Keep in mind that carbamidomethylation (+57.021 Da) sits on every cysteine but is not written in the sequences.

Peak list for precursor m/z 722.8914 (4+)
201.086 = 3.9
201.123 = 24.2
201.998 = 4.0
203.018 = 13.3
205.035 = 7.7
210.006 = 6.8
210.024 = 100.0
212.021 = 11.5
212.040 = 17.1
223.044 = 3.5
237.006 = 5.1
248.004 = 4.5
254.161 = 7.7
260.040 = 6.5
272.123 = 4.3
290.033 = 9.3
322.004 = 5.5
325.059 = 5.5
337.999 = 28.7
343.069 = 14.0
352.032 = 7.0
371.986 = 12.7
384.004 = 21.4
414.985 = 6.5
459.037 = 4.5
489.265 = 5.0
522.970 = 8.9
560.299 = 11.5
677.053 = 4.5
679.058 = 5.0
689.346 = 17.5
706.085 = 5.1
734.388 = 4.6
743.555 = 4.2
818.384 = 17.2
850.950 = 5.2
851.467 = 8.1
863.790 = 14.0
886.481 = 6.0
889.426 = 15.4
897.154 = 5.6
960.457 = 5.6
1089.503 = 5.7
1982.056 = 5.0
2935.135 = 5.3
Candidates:
  SIVPRPPPSLKKLQEEEAAEEAAEAAK: probable
Modified residues: none
Formula: C126H210N34O43
Theoretical neutral mass: 2887.5291 Da
Share of listed intensity explained: 24%
Cleavages seen: 9 of 26
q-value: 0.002
Observed mass: 2887.536 Da
Order taken from the database: S1-I2, P4-E16, A23-K27
Peak labels:
* 489.265 = y5+
* 560.299 = y6+
* 689.346 = y7+
* 818.384 = y8+
* 889.426 = y9+
* 960.457 = y10+
* 1089.503 = y11+
* 863.790 = y24+++
* 201.123 = b2+
* 272.123 = EAA internal

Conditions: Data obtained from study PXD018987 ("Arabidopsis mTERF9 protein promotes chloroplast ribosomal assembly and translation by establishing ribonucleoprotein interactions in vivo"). The analysed material came from Arabidopsis thaliana. Peptides were generated by digestion with trypsin. The measurements were made on Q Exactive.